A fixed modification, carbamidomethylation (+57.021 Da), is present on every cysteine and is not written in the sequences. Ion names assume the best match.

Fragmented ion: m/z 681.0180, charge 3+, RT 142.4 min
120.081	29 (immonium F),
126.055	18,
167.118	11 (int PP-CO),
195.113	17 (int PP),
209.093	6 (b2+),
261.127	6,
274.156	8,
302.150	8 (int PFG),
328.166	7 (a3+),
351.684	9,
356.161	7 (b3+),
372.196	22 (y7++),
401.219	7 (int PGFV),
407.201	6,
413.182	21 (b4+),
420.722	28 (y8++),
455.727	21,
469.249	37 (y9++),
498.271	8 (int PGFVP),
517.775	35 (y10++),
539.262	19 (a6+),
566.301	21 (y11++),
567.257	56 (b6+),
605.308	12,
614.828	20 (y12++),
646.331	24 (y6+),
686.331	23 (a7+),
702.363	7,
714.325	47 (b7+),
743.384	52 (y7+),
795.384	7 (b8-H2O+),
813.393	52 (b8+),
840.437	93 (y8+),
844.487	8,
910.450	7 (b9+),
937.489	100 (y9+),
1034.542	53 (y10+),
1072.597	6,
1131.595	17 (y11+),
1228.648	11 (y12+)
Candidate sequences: {"[-17.0265]-QPFGPGFVPPPPPPPYGPGR": "99%"}
Mass error: +3.1 ppm
Cleavages seen: 12 of 19
Species: Homo sapiens
Order not fixed by the main ion series: Q1-P2, P5-G6, P15-R20

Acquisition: Material from Homo sapiens was analysed. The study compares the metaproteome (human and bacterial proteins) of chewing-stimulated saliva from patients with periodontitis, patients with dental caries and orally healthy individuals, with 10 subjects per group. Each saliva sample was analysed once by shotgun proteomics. Sample conditions: material: stimulated saliva; extract: LysC and trypsin digest; method: nano-LC C18 reversed phase, Q Exactive HF, top12 DDA HCD. For these spectra the fragmentation method was HCD.